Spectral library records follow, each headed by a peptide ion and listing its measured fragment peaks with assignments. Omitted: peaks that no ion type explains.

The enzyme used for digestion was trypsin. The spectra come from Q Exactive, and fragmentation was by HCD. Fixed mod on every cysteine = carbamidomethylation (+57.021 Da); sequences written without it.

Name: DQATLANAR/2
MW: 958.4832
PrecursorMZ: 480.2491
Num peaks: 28
112.087 4 immonium R-NH3
158.092 7 y1-NH3
175.119 22 y1
185.129 4 LA internal
186.087 4 AN internal
187.144 14 TL-CO internal
197.128 3 TL-H2O internal
215.139 18 TL internal
216.097 6 a2
226.081 17 b2-H2O
227.066 27 b2-NH3
229.129 5 y2-NH3
244.092 76 b2
246.156 5 y2
257.124 3 ANA internal
298.102 5 b3-NH3
315.129 13 b3
343.172 7 y3-NH3
360.198 10 y3
398.167 6 b4-H2O
414.213 6 y4-NH3
431.235 51 y4
544.319 37 y5
628.345 3 y6-NH3
645.367 67 y6
698.394 13 y7-H2O
716.404 100 y7
827.435 4 y8-NH3
Posterior probability: 0.99

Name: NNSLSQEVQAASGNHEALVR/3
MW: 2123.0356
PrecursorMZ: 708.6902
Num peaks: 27
110.071 25 immonium H
175.118 75 y1
201.123 22 SL internal
212.067 57 b2-NH3
216.097 37 SQ internal
228.133 27 VQ internal
229.093 100 b2
258.108 19 QE internal
287.133 23 AASG internal
298.112 85 b3-H2O
299.097 19 b3-NH3
316.124 38 b3
345.140 39 SQE internal
458.309 27 y4
491.753 22 y9^2
562.797 35 y11^2
587.351 27 y5
618.314 30 y12-NH3^2
626.824 21 y12^2
676.349 40 y13^2
848.420 31 y16^2
895.466 43 y8
982.517 63 y9
1053.542 78 y10
1124.571 77 y11
1235.606 17 y12-NH3
1252.627 45 y12
Posterior probability: 0.99

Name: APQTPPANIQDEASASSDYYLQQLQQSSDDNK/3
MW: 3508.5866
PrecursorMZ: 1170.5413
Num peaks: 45
129.103 26 y1-H2O
136.076 52 immonium Y
147.113 18 y1
226.118 28 PQ internal
242.149 35 IQ internal
249.160 12 YL-CO internal
257.124 23 QQ internal
261.156 47 y2
272.085 10 SSD-H2O internal
277.154 11 YL internal
290.099 15 SSD internal
297.157 11 b3
370.207 49 a4
376.182 36 y3
380.193 32 b4-H2O
398.203 100 b4
405.214 12 YLQ internal
491.209 30 y4
493.275 19 PPANI internal
578.239 52 y5
647.258 12 y6-H2O
648.250 12 y6-NH3
663.345 27 b7
665.270 97 y6
775.317 26 y7-H2O
776.308 51 y7-NH3
777.387 20 b8
793.332 45 y7
865.402 12 y14^2
890.471 46 b9
903.379 15 y8-H2O
904.364 59 y8-NH3
921.390 48 y8
1018.533 39 b10
1034.472 59 y9
1133.557 20 b11
1144.518 14 y10-H2O
1145.500 32 y10-NH3
1162.531 42 y10
1262.596 17 b12
1273.551 28 y11-NH3
1290.594 32 y11
1333.630 25 b13
1403.674 40 y12
1491.694 11 b15
Posterior probability: 0.99

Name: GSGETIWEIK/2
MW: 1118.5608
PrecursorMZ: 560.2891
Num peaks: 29
117.066 44 a2
127.050 20 b2-H2O
129.102 48 y1-H2O
130.086 44 y1-NH3
145.060 58 b2
147.112 66 y1
159.076 21 GE-CO internal
159.092 33 immonium W
184.072 41 b3-H2O
187.071 56 GE internal
187.144 17 TI-CO internal
197.127 12 TI-H2O internal
215.137 10 TI internal
242.185 11 y2-H2O
260.196 72 y2
270.108 12 GET-H2O internal
288.119 15 GET internal
313.115 10 b4-H2O
316.128 42 WE internal
331.123 12 b4
371.228 28 y3-H2O
389.239 28 y3
401.216 15 TIW internal
429.212 28 IWE internal
575.317 100 y4
688.402 31 y5
789.450 63 y6
918.486 13 y7
975.511 31 y8
Posterior probability: 0.99